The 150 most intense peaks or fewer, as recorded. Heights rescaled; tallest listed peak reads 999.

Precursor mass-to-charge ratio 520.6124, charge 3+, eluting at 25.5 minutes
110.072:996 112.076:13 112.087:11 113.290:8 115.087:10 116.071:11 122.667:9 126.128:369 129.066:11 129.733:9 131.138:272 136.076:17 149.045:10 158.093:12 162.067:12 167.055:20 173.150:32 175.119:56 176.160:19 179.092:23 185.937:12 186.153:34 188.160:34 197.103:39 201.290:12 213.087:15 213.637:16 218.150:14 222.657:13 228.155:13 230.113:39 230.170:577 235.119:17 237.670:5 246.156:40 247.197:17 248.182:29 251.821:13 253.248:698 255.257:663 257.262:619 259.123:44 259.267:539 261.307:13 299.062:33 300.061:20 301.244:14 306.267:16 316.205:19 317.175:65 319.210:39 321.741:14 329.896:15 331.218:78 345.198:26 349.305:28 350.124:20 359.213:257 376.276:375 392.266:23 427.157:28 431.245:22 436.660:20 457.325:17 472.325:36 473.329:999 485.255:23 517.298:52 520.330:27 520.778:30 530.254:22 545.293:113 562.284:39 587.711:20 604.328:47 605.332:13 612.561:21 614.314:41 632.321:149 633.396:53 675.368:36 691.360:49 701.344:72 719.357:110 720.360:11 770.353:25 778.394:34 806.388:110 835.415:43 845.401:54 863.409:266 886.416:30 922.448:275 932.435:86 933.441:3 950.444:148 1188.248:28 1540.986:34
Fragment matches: 376.276 y1 +K[TMT6plex] | 473.329 y2 +P | 359.213 b1 +[TMT6plex]-E | 545.293 b2 +W | 632.321 b3 +S | 719.357 b4 +S | 806.388 b5 +S | 863.409 b6 +G | 950.444 b7 +S | 614.314 b3-H2O | 701.344 b4-H2O | 845.401 b6-H2O | 932.435 b7-H2O | 331.218 a1 | 517.298 a2 | 604.328 a3 | 691.360 a4 | 778.394 a5 | 835.415 a6 | 922.448 a7 | 235.119 internal-HP | 110.072 H immonium | 230.170 cleaved tag | 126.128 tag reporter | 131.138 tag reporter | 605.332 a3 M+1 | 720.360 b4 M+1 | 933.441 b7-H2O M+1
Suggested sequence: [TMT6plex]-EWSSSGSHPK[TMT6plex], probability 0.99
Modified residues: a TMT 6/10/11-plex tag on the N-terminus and a TMT 6/10/11-plex tag on K10
Chemical formula: C63[13C]8H108N16[15N]2O21
Theoretical neutral mass: 1558.8146 Da
Precursor mass error: +0.5 ppm
Share of listed intensity explained: 58%
Bonds covered: 9 of 9
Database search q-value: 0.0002
From protein: inorganic diphosphatase (KIW84_024585, A0A9D4YKK0)
Protein's organism: Pisum sativum

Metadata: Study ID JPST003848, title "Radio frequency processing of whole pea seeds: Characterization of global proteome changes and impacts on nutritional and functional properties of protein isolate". Organism of origin: Lathyrus oleraceus subsp. oleraceus. Sample details: material: seed protein isolate. The protein sample was treated with trypsin for digestion. Instrument = Q Exactive.